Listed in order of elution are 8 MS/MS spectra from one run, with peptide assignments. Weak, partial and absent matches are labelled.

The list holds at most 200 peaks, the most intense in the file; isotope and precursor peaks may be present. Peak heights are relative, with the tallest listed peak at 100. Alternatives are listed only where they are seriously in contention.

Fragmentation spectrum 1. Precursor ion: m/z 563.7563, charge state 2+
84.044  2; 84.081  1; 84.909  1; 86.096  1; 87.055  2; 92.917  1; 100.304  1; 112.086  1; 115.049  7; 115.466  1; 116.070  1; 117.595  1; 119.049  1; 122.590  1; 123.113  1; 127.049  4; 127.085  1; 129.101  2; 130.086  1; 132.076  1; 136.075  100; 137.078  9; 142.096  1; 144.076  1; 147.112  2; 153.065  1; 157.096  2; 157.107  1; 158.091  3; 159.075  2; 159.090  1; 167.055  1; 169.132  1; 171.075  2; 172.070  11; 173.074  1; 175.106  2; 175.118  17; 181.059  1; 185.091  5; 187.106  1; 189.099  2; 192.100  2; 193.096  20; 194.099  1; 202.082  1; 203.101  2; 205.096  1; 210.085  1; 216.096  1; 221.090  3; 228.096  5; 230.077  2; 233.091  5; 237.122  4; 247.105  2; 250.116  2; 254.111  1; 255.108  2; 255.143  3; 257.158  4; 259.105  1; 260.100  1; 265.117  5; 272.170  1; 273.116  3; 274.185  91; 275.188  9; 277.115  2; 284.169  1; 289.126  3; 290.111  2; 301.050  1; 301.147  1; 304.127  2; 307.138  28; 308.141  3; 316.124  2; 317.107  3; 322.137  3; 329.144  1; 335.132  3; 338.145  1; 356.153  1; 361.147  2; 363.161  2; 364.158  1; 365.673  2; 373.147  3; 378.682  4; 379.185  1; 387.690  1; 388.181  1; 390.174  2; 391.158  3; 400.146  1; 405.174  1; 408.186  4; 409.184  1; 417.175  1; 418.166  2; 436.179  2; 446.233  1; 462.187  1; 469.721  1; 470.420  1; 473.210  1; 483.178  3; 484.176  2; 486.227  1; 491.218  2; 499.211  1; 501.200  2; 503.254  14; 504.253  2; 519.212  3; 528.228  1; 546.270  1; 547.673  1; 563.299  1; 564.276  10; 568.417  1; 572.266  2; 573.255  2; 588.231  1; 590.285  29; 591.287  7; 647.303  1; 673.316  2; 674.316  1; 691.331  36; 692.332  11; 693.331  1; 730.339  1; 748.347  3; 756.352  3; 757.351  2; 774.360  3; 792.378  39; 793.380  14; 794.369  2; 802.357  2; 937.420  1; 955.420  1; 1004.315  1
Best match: GGGYTTSGGDVR
Confidence: secure
Matched intensity: 78%
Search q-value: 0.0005
Protein match: Sulfatase-modifying factor enzyme-like domain-containing protein (NITMOv2_3646, A0A0K2GGF1)
Residues: 250-261
Organism: Nitrospira moscoviensis
Order taken from the database: G9-D10
Peak labels: 87.055: a2, 112.086: imm. R-NH3, 115.049: b2, 136.075: imm. Y, 137.078: imm. Y iso1, 144.076: a3, 157.107: y1-H2O, 158.091: y1-NH3, 172.070: b3, 173.074: b3 iso1, 175.106: internal-TT-CO, 175.118: y1, 185.091: internal-TT-H2O, 193.096: internal-GY-CO, 194.099: internal-GY-CO iso1, 202.082: internal-SGG, 203.101: internal-TT, 221.090: internal-GY, 230.077: internal-GGD, 237.122: internal-YT-CO, 247.105: internal-YT-H2O, 257.158: y2-NH3, 265.117: internal-YT, 274.185: y2, 275.188: y2 iso1, 304.127: internal-GYT-H2O, 307.138: a4, 308.141: a4 iso1, 317.107: internal-SGGD, 322.137: internal-GYT, 329.144: internal-GGDV, 335.132: b4, 387.690: y8-H2O^2+, 388.181: y8-NH3^2+, 408.186: a5, 418.166: b5-H2O, 436.179: b5, 446.233: y4, 486.227: y5-NH3, 503.254: y5, 504.253: y5 iso1, 519.212: b6-H2O, 573.255: y6-NH3, 590.285: y6, 591.287: y6 iso1, 673.316: y7-H2O, 674.316: y7-H2O iso1, 691.331: y7, 692.332: y7 iso1, 693.331: y7 iso2, 792.378: y8, 793.380: y8 iso1

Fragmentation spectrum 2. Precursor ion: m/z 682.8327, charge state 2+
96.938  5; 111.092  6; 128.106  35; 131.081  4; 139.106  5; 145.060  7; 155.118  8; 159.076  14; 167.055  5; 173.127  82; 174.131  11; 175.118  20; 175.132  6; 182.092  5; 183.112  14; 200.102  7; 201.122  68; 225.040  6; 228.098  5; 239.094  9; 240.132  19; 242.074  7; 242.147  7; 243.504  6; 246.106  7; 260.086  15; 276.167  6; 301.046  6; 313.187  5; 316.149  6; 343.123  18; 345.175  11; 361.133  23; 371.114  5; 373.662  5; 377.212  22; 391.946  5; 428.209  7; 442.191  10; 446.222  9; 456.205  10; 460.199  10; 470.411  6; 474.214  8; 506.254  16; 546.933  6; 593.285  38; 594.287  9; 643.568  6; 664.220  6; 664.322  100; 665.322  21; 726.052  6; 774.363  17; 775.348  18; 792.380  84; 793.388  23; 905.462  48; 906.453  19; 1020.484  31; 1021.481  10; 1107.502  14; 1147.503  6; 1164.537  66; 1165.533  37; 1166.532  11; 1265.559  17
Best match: VTGSDLQASETTR
Confidence: secure
Matched intensity: 79%
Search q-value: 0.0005
Protein match: UDP-N-acetylmuramate--L-alanine ligase (murC, A0A0K2G878)
Residues: 68-80
Organism: Nitrospira moscoviensis
Order taken from the database: V1-T2, G3-S4
Peak labels: 131.081: internal-TG-CO, 145.060: internal-GS, 159.076: internal-TG, 173.127: a2, 174.131: a2 iso1, 175.118: y1, 183.112: b2-H2O, 200.102: internal-QA, 201.122: b2, 228.098: internal-TGS-H2O, 240.132: b3-H2O, 242.074: internal-GSD-H2O, 242.147: internal-LQ, 246.106: internal-TGS, 260.086: internal-GSD, 276.167: y2, 313.187: internal-LQA, 316.149: internal-SDL, 345.175: b4, 361.133: internal-TGSD, 377.212: y3, 428.209: internal-DLQA, 442.191: b5-H2O, 460.199: b5, 506.254: y4, 593.285: y5, 594.287: y5 iso1, 664.322: y6, 665.322: y6 iso1, 774.363: y7-H2O, 775.348: y7-NH3, 792.380: y7, 793.388: y7 iso1, 905.462: y8, 1020.484: y9, 1021.481: y9 iso1, 1164.537: y11, 1165.533: y11 iso1, 1166.532: y11 iso2

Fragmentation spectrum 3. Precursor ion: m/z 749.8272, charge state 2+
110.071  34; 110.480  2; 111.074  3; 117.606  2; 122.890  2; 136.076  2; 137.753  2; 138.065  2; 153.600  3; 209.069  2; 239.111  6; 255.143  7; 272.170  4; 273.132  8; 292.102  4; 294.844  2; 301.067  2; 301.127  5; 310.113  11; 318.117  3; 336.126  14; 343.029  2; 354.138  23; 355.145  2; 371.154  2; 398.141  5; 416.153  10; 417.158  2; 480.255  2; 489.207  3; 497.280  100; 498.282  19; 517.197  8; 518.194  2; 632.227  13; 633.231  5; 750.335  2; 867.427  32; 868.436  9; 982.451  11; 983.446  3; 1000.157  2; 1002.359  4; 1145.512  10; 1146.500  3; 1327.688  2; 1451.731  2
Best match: DTHYDPASDPGAPR
Confidence: probable
Matched intensity: 85%
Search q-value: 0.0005
Protein match: EVE domain-containing protein (NITMOv2_4415, A0A0K2GIL6)
Residues: 93-106
Organism: Nitrospira moscoviensis
Order taken from the database: D1-H3, P6-D9, P10-A12, P13-R14
Peak labels: 110.071: imm. H, 111.074: imm. H iso1, 136.076: imm. Y, 239.111: internal-TH, 255.143: y2-NH3, 272.170: y2, 273.132: internal-HY-CO, 301.127: internal-HY, 336.126: b3-H2O, 354.138: b3, 355.145: b3 iso1, 371.154: internal-DPAS, 416.153: internal-HYD, 417.158: internal-HYD iso1, 480.255: y5-NH3, 489.207: a4, 497.280: y5, 498.282: y5 iso1, 517.197: b4, 632.227: b5, 633.231: b5 iso1, 867.427: y9, 868.436: y9 iso1, 982.451: y10, 983.446: y10 iso1, 1145.512: y11

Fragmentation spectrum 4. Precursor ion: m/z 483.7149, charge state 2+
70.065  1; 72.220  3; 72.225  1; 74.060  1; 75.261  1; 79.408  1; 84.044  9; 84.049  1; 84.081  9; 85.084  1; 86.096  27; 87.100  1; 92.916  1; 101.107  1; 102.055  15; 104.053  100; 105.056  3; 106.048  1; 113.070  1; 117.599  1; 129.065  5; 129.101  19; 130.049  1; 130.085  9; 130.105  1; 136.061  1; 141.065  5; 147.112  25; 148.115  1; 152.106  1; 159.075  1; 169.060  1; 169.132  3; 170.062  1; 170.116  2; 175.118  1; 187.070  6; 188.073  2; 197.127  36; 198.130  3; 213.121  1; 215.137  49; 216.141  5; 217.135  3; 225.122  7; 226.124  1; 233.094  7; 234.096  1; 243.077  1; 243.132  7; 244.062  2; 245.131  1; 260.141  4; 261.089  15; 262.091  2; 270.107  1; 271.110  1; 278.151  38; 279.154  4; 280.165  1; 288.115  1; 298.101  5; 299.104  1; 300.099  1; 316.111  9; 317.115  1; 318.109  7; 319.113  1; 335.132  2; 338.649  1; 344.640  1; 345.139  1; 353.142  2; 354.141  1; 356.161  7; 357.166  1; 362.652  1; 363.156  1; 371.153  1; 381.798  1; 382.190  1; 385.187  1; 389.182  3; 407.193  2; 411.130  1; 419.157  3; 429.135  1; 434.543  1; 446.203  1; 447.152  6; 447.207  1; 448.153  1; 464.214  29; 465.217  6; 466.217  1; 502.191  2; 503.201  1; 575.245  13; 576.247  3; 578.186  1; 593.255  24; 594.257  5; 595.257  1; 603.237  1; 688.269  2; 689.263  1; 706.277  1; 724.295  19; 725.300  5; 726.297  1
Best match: ELMEGEMK
Confidence: secure
Matched intensity: 84%
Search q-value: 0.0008
Protein match: Nucleoid-associated protein NITMOv2_0205 (ybaB, A0A0K2G6T8)
Residues: 88-95
Organism: Nitrospira moscoviensis
Order taken from the database: E1-L2
Peak labels: 84.044: imm. E-H2O, 84.081: imm. K-NH3, 85.084: imm. K-NH3 iso1, 86.096: imm. L/I, 87.100: imm. L/I iso1, 101.107: imm. K, 102.055: a1, 104.053: imm. M, 105.056: imm. M iso1, 129.101: y1-H2O, 130.085: y1-NH3, 130.105: y1-H2O iso1, 147.112: y1, 148.115: y1 iso1, 159.075: internal-EG-CO, 169.060: internal-EG-H2O, 187.070: internal-EG, 215.137: a2, 216.141: a2 iso1, 217.135: internal-LM-CO, 225.122: b2-H2O, 226.124: b2-H2O iso1, 233.094: internal-ME-CO, 234.096: internal-ME-CO iso1, 243.077: internal-ME-H2O, 243.132: b2, 245.131: internal-LM, 260.141: y2-H2O, 261.089: internal-ME, 262.091: internal-ME iso1, 278.151: y2, 279.154: y2 iso1, 298.101: internal-EGE-H2O, 299.104: internal-EGE-H2O iso1, 300.099: internal-MEG-H2O, 316.111: internal-EGE, 317.115: internal-EGE iso1, 318.109: internal-MEG, 319.113: internal-MEG iso1, 354.141: y6-NH3^2+, 356.161: b3-H2O, 357.166: b3-H2O iso1, 362.652: y6^2+, 363.156: y6^2+ iso1, 389.182: y3-H2O, 407.193: y3, 446.203: y4-H2O, 447.152: internal-MEGE, 448.153: internal-MEGE iso1, 464.214: y4, 465.217: y4 iso1, 466.217: y4 iso2, 575.245: y5-H2O, 576.247: y5-H2O iso1, 593.255: y5, 594.257: y5 iso1, 595.257: y5 iso2, 724.295: y6, 725.300: y6 iso1, 726.297: y6 iso2

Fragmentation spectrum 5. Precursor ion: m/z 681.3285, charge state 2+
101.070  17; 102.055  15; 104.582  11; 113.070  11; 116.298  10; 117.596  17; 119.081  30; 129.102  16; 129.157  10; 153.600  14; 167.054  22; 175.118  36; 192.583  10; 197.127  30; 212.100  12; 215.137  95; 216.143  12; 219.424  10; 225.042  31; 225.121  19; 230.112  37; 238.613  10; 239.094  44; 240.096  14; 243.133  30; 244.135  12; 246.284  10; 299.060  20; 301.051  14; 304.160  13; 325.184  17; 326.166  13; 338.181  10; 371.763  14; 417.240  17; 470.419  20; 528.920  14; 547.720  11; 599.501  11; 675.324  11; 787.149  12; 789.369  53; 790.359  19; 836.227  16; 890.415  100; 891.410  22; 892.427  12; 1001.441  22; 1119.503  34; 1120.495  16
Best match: ELTQTNEELER
Confidence: secure
Matched intensity: 48%
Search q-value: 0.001
Protein match: histidine kinase (NITMOv2_2703, A0A0K2GE31)
Residues: 1376-1386
Organism: Nitrospira moscoviensis
Order taken from the database: E1-L2, T3-Q4
Peak labels: 101.070: imm. Q, 102.055: a1, 175.118: y1, 212.100: internal-TQ-H2O, 215.137: a2, 216.143: a2 iso1, 225.121: b2-H2O, 230.112: internal-TQ, 243.133: b2, 244.135: b2 iso1, 304.160: y2, 326.166: b3-H2O, 417.240: y3, 675.324: y5, 789.369: y6, 890.415: y7, 1001.441: y8-NH3

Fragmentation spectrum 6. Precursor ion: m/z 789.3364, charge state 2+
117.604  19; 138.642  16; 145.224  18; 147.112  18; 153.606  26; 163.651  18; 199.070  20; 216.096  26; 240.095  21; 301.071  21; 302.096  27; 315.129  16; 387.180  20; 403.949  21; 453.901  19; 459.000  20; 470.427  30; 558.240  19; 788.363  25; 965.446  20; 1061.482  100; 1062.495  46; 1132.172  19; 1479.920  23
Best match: DGEQSPGASMNVEEK
Confidence: uncertain
Peak labels: 147.112: y1, 216.096: internal-GAS, 302.096: b3, 315.129: internal-GEQ, 1061.482: y10

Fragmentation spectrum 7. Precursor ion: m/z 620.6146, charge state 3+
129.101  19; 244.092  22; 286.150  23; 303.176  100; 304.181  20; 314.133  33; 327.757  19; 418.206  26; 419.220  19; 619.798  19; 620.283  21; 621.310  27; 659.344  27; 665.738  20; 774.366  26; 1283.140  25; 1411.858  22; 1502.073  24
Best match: PDTLNTNDQSDGLADQR
Confidence: probable
Matched intensity: 56%
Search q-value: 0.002
Protein match: HTH luxR-type domain-containing protein (NITMOv2_3419, A0A0K2GFT1)
Residues: 2-18
Organism: Nitrospira moscoviensis
Order taken from the database: P1-T3, L4-S10, G12-A14, Q16-R17
Peak labels: 244.092: internal-DQ, 286.150: y2-NH3, 303.176: y2, 304.181: y2 iso1, 314.133: b3, 418.206: y3, 659.344: y6, 774.366: y7

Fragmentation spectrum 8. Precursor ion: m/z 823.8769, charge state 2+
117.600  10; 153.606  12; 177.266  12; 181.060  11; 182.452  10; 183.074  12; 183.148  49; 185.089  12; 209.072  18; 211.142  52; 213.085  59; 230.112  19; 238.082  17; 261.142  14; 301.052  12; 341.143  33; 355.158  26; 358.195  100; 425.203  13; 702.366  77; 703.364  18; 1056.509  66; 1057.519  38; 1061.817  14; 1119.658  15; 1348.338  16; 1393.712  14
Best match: PDQSYPEQPLSEEK
Confidence: probable
Matched intensity: 40%
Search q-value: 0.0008
Protein match: Lasso RiPP family leader peptide-containing protein (NITMOv2_2454, A0A0K2GE38)
Residues: 2-15
Organism: Nitrospira moscoviensis
Order taken from the database: P1-D2, S4-Y5, P6-Q8, P9-K14
Peak labels: 185.089: a2, 213.085: b2, 341.143: b3, 702.366: y6, 703.364: y6 iso1, 1056.509: y9, 1057.519: y9 iso1

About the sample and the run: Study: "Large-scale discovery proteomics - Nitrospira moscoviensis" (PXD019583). Sampled organism(s): Nitrospira moscoviensis. Recorded for this sample: run type: fraction series; strain: M-1; genome: NZ_CP011801.1; material: cells; medium: NOB mineral salts medium with nitrite; setting: membrane bioreactor, steady state; extract: soluble protein fraction, high pH reversed-phase fractionated; fraction: high pH fraction 1. Protease: trypsin. Instrument for these spectra: Q Exactive.